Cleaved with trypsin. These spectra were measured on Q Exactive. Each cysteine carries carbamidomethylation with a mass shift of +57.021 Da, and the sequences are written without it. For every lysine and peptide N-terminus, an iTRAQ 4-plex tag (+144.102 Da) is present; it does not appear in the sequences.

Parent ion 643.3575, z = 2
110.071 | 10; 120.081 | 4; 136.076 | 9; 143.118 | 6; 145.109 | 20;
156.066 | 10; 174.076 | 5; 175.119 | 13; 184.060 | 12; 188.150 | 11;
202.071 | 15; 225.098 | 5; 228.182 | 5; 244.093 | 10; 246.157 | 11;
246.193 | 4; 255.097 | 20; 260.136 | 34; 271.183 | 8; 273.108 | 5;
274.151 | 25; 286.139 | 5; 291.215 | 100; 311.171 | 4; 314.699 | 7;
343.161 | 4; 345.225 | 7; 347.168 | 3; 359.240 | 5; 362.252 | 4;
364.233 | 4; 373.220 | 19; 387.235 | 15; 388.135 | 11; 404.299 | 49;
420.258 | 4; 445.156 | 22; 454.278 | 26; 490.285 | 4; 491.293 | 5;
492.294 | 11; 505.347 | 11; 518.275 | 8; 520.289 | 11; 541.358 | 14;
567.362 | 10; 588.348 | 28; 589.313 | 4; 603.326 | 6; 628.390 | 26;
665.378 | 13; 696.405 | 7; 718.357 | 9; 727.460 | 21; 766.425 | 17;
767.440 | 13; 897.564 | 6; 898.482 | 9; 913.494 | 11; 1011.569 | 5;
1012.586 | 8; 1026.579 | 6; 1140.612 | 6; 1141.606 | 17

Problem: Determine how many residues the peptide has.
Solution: Its length is 8 residues.

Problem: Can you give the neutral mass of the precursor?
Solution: The expression (m/z − 1.00728) × 2 evaluates to 1284.700 Da.

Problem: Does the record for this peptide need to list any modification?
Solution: No, there is none to report.

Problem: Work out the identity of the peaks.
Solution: 291.215 y1, 404.299 y2, 505.347 y3, 665.378 y4, 766.425 y5, 913.494 y6, 1026.579 y7, 260.136 b1, 373.220 b2, 520.289 b3, 603.326 b4-H2O, 345.225 a2, 492.294 a3, 120.081 imm. F, 145.109 whole tag

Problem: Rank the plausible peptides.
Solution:
1. DLFTCTIK (99%)

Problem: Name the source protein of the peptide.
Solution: Cullin-associated NEDD8-dissociated protein 1 (Cand1, Q6ZQ38), residues 567 to 574.